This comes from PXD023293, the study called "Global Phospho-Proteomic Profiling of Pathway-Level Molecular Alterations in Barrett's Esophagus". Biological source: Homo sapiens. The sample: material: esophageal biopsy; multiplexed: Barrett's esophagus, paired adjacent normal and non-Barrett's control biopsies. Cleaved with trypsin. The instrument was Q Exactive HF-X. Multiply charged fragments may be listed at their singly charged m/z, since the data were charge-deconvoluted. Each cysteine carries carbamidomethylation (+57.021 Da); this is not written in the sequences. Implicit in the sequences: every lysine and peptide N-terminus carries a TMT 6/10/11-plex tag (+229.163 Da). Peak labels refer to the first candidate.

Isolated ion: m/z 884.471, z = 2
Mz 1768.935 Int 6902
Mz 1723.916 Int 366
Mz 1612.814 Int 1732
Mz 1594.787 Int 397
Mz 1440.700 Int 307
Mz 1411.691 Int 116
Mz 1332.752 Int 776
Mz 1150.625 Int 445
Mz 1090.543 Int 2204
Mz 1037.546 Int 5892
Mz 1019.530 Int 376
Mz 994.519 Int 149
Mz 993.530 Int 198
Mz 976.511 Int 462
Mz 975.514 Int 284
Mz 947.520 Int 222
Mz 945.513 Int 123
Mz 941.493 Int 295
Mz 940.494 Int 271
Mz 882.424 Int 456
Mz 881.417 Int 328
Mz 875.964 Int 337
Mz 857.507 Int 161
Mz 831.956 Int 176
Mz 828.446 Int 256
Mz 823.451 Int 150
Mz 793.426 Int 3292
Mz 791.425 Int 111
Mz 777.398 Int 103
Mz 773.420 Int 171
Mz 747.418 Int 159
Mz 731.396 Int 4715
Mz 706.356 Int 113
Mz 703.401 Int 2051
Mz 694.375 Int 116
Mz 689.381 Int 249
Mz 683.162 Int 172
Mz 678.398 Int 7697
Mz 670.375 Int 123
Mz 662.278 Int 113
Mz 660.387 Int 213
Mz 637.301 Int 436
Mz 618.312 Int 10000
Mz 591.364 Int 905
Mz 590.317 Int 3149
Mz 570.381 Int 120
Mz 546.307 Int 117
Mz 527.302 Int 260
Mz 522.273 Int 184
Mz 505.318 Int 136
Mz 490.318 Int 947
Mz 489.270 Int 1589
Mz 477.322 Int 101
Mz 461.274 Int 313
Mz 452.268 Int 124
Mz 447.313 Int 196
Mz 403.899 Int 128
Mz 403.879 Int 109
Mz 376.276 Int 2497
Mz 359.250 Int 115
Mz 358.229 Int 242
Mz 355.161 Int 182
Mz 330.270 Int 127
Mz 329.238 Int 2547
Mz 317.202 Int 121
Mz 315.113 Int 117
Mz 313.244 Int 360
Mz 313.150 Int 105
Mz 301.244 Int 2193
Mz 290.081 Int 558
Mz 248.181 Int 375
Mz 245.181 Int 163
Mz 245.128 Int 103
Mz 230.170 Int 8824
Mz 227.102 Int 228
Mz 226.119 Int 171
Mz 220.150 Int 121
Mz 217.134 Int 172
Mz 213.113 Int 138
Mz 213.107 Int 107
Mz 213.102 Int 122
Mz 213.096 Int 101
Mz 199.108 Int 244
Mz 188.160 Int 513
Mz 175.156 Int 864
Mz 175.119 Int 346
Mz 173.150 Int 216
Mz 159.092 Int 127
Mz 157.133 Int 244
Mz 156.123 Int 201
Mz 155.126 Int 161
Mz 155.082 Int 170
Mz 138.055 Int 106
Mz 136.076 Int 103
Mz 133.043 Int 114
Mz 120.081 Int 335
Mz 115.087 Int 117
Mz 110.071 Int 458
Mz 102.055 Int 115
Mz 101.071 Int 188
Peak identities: 376.276 = y1, 490.318 = y2, 591.364 = y3, 678.398 = y4, 793.426 = y5, 940.494 = y6, 1037.546 = y7, 1150.625 = y8, 329.238 = b1, 489.270 = b2, 618.312 = b3, 731.396 = b4, 828.446 = b5, 975.514 = b6, 1090.543 = b7, 359.250 = y1-17, 660.387 = y4-18, 1019.530 = y7-18, 301.244 = a1, 461.274 = a2, 590.317 = a3, 703.401 = a4, 947.520 = a6, 875.964 = precursor-17(2+), 217.134 = PF-28 internal, 245.128 = PF internal, 290.081 = CE internal, 662.278 = PFN[Deamidated]STN internal, 102.055 = imm(E), 120.081 = imm(F), 133.043 = imm(C(cam)), 230.170 = cleaved tag, 941.493 = y6+i
Sequence: VCEIPFN[Deamidated]STNK, probability 99%
Calculated mass: 1766.9279 Da
Share of listed intensity explained: 73%
Cleavages seen: 10 of 10
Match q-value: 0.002
Source protein: Potassium-transporting ATPase alpha chain 1 (ATP4A, P20648)
Taxon: Homo sapiens
Neutral mass: 1766.927 Da
Order not fixed by the main ion series: none